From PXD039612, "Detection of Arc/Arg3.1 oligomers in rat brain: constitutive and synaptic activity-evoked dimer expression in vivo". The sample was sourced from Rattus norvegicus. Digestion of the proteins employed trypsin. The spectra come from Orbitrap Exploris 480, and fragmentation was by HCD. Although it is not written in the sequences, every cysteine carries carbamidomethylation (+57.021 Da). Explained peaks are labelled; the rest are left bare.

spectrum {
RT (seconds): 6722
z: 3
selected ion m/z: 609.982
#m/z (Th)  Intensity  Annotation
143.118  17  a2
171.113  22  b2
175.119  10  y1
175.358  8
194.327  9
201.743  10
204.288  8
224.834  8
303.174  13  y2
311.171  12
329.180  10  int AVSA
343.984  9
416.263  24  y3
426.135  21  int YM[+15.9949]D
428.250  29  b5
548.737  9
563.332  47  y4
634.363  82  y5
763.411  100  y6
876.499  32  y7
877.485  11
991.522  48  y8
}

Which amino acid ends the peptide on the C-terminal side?
R, arginine.

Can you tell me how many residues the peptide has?
A total of 16 residues.

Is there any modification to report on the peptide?
Yes, it is modified: oxidation on M8.

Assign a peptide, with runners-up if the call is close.
VAVSAVYM[+15.9949]DLEAFLQR
ID confidence: 99%

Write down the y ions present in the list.
y1, y2, y3, y4, y5, y6, y7 and y8.